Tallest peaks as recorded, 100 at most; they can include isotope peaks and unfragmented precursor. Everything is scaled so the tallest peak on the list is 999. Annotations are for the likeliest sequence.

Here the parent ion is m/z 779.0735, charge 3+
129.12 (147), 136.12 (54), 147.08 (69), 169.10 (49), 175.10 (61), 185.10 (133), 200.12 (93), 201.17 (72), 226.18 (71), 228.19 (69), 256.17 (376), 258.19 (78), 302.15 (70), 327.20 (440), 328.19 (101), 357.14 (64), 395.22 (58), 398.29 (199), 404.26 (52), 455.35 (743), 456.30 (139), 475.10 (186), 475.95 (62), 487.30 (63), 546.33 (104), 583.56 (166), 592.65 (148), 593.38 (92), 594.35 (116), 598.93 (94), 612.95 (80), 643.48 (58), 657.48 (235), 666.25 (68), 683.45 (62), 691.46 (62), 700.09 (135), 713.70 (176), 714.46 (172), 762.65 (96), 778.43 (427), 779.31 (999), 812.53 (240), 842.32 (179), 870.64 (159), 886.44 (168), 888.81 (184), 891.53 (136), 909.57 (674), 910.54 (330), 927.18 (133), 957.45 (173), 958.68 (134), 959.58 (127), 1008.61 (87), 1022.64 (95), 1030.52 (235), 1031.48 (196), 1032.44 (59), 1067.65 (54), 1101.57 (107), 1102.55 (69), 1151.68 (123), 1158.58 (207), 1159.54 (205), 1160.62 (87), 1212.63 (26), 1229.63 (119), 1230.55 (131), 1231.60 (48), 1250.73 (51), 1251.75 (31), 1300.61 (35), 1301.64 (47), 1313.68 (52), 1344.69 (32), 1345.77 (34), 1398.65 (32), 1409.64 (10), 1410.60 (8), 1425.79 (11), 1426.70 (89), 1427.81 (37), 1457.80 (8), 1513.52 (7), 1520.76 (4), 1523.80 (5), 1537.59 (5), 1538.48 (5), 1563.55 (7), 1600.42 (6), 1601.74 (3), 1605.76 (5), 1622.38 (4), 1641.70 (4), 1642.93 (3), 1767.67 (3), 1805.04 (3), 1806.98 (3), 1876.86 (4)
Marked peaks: y1 +R 175.10 | y4^2+ +LVQ 258.19 | y7 +PAE 812.53 | y8 +P 909.57 | y8^2+ 455.35 | y9 +L 1022.64 | y10 +E 1151.68 | y11 +V 1250.73 | b4 487.30 | b6^2+ +PE 357.14 | b7 +E 842.32 | b8 +D 957.45 | b10^2+ +KV 592.65 | b11 +E 1313.68 | b11^2+ 657.48 | b12 +L 1426.70 | b12^2+ 713.70 | b13 +P 1523.80 | b13^2+ 762.65 | y8-18 891.53 | b2-18 226.18 | b9-18 1067.65 | y8 M+1 910.54 | y11 M+1 1251.75 | b12 M+1 1427.81
Peptide call: SRWGPEEDKVELPPAELVQR (almost certain)
Mods: none | Intensity explained: 34% | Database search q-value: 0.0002 | Protein: SURP and G-patch domain-containing protein 1 (SUGP1, Q8IWZ8) | Location: 385-404 | Protein's organism: Homo sapiens | Observed mass: 2334.199 Da

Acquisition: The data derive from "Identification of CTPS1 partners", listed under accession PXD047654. Sample: Homo sapiens. GFP-Trap agarose pull-down from NP-40 lysates, on-bead trypsin/LysC digestion, C18 StageTip desalting; nanoLC C18 (50 cm) 100 min gradient, Orbitrap Fusion, HCD with ion trap MS2, Sequest HT search. Recorded for this sample: strain: HEK293T; material: cells; extract: GFP-Trap immunoprecipitate, on-bead tryptic digest. Enzyme used for proteolysis: trypsin. The spectra come from Orbitrap Fusion, and fragmentation was by HCD. Fragments were measured at unit resolution, so match them within 0.5 m/z.